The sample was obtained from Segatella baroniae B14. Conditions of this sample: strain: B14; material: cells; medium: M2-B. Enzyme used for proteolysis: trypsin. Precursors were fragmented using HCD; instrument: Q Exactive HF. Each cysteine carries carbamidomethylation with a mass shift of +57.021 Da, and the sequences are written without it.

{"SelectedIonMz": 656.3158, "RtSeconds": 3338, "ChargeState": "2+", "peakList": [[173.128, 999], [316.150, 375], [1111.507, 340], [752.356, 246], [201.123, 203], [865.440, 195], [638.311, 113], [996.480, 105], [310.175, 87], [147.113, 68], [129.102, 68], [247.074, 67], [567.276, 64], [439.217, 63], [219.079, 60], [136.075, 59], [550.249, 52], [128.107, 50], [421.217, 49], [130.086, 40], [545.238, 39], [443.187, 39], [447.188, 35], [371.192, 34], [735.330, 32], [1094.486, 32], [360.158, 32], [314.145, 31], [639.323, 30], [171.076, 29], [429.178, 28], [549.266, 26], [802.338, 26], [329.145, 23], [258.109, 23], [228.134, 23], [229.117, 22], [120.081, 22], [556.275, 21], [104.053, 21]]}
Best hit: SIDMLNAQEYK
Match probability: 0.99
Mods: none
Calculated monoisotopic mass: 1310.6177 Da
Mass error: -0.5 ppm
Bond coverage: 9 of 10
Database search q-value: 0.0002
Stretches of unproven order: S1-I2
Labelled peaks:
173.128 a2
316.150 b3
1111.507 y9
752.356 y6
201.123 b2
865.440 y7
638.311 y5
996.480 y8
310.175 y2
147.113 y1
129.102 y1-H2O
247.074 int DM
567.276 y4
439.217 y3
219.079 int DM-CO
136.075 imm Y
550.249 y4-NH3
130.086 y1-NH3
443.187 int NAQE
447.188 b4
735.330 y6-NH3
1094.486 y9-NH3
360.158 int IDM
314.145 int NAQ
429.178 b4-H2O
549.266 y4-H2O
329.145 int AQE
258.109 int QE
228.134 int LN
229.117 int ID
104.053 imm M